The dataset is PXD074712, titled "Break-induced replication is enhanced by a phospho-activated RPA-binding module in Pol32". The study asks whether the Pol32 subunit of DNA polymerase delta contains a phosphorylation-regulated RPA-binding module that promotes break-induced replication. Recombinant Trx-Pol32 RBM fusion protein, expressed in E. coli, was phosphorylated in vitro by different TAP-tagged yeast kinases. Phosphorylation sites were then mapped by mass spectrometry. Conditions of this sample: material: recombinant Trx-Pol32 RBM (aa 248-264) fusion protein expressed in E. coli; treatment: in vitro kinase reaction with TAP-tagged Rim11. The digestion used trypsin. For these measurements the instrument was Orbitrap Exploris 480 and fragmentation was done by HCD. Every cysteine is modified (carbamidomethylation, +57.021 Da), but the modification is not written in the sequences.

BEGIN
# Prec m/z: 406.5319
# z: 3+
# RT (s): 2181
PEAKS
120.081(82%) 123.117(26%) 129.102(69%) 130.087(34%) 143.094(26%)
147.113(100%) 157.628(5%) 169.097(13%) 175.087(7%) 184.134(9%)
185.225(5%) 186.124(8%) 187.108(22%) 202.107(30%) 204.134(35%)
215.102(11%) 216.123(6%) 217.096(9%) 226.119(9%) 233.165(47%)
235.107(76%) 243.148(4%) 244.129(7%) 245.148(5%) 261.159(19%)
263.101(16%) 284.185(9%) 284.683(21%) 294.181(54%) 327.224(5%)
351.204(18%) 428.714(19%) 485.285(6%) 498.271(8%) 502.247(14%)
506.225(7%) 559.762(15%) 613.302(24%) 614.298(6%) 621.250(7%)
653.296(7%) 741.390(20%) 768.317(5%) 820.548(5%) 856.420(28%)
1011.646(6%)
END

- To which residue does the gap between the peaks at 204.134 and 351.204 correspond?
  Here the gap is 147.070, a match for phenylalanine (F) with its residue mass of 147.068.

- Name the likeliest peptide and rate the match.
  1. VDFDKDFFGK (0.99)

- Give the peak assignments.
  m/z 120.081: immonium F
m/z 129.102: y1-18
m/z 130.087: y1-17
m/z 147.113: y1
m/z 186.124: y2-18
m/z 187.108: a2
m/z 204.134: y2
m/z 215.102: b2
m/z 235.107: internal-DF-28
m/z 244.129: internal-DK
m/z 263.101: internal-DF
m/z 351.204: y3
m/z 428.714: y7^2
m/z 498.271: y4
m/z 502.247: y8^2
m/z 506.225: internal-DFDK
m/z 559.762: y9^2
m/z 613.302: y5
m/z 741.390: y6
m/z 856.420: y7

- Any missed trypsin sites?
  Cleavage did not occur after K5; the total is 1.